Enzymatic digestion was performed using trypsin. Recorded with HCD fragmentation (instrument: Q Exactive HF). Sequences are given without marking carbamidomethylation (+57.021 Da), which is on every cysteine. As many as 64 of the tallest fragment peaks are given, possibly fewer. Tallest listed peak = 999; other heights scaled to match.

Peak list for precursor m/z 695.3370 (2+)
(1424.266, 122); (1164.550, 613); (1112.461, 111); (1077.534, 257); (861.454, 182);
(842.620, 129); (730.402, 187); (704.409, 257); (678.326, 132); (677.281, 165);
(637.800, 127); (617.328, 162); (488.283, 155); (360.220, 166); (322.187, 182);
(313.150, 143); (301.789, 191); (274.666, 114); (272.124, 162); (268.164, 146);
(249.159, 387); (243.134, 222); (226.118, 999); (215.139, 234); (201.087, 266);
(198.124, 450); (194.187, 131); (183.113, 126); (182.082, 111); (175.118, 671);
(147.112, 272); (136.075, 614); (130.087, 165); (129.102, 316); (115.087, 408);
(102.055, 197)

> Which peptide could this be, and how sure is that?
- PQSSEMLEQNVK (prob. 0.99)

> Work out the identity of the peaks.
immonium E 102.055
y1-18 129.102
y1-17 130.087
y1 147.112
a2 198.124
internal-LE-28 215.139
b2 226.118
internal-LE 243.134
b3 313.150
y3 360.220
y4 488.283
y5 617.328
y11-18^2 637.800
y6 730.402
y7 861.454
y9 1077.534
y10 1164.550

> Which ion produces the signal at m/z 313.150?
The peak at m/z 313.150 is assigned to b3, which represents the first 3 residues (PQS), charge 1+.

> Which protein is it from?
NADH dehydrogenase (Ubiquinone) flavoprotein 3 (Ndufv3, Q91WP8, Mus musculus), residues 252 to 263.

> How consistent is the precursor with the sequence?
The theoretical value, m/z 695.3376, yields a relative error of -0.8 ppm.